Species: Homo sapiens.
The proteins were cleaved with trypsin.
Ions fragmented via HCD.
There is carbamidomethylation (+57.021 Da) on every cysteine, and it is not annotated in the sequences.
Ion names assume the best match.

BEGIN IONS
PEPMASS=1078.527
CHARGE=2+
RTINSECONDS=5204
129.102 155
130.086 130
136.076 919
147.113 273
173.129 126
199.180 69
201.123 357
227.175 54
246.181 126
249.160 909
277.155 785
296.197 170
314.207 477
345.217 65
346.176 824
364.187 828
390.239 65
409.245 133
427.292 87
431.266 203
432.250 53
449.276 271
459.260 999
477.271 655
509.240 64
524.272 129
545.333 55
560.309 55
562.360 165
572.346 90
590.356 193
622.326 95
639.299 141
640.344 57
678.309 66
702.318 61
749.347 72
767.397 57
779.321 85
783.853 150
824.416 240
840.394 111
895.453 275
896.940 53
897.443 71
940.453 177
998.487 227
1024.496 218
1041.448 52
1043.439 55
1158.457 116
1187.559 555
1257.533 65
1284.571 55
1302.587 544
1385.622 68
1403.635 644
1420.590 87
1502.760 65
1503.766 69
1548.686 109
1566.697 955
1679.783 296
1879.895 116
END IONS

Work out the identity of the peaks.
y1+ +K 147.113 | y2+ +V 246.181 | y3+ +Y 409.245 | y4+ +D 524.272 | y5+ +D 639.299 | y6+ +K 767.397 | y7+ +G 824.416 | y8+ +A 895.453 | y9+ +E 1024.496 | y10+ +Y 1187.559 | y11+ +N[Deamidated] 1302.587 | y12+ +T 1403.635 | y12++ 702.318 | y13+ +Y 1566.697 | y13++ 783.853 | y14+ +I 1679.783 | y14++ 840.394 | y15++ +L 896.940 | y16+ +S 1879.895 | y16++ 940.453 | b2+ +YI 277.155 | b3+ +S 364.187 | b4+ +L 477.271 | b5+ +I 590.356 | y1-H2O+ 129.102 | y1-NH3+ 130.086 | y11-H2O+ 1284.571 | y12-H2O+ 1385.622 | y13-H2O+ 1548.686 | b3-H2O+ 346.176 | b4-H2O+ 459.260 | b5-H2O+ 572.346 | a2+ 249.160 | a4+ 449.276 | a5+ 562.360 | internal IS-CO 173.129 | internal LI-CO 199.180 | internal IS 201.123 | internal LI 227.175 | internal ISL-H2O 296.197 | internal ISL 314.207 | internal LIY 390.239 | internal ISLI 427.292 | imm Y 136.076 | y15++ iso1 897.443

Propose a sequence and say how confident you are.
YISLIYTN[Deamidated]YEAGKDDYVK, probability 0.99

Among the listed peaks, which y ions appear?
y1, y2, y3, y4, y5, y6, y7, y8, y9, y10, y11, y12, y13, y14, y15 and y16.

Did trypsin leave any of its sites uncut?
1 altogether: after K13.